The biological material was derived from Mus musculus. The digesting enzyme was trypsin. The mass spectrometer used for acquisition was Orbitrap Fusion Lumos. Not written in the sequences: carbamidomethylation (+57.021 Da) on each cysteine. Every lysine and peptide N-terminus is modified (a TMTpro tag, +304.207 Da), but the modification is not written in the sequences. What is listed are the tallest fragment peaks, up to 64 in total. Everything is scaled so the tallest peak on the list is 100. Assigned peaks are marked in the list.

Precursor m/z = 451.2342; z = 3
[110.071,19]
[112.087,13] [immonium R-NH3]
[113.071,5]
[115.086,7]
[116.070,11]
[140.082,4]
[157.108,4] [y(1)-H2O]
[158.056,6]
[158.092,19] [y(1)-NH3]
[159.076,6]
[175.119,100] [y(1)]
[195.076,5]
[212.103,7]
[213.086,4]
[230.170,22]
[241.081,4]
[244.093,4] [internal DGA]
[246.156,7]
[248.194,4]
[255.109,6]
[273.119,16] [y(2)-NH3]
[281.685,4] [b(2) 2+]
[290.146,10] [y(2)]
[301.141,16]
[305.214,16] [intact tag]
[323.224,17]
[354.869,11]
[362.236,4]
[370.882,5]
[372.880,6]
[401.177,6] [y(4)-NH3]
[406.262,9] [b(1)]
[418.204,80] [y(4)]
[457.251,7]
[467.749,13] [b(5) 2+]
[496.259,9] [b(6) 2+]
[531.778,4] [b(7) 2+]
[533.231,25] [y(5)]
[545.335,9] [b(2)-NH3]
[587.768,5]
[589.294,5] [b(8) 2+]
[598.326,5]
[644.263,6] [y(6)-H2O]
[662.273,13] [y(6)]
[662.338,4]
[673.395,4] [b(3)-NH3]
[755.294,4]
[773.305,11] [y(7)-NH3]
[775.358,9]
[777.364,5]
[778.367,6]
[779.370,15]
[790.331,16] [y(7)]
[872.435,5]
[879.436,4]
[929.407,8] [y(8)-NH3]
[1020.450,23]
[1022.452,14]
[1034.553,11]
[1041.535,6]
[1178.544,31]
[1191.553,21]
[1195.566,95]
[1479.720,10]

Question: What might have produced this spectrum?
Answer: TRQEDGADR (near certain, 99%)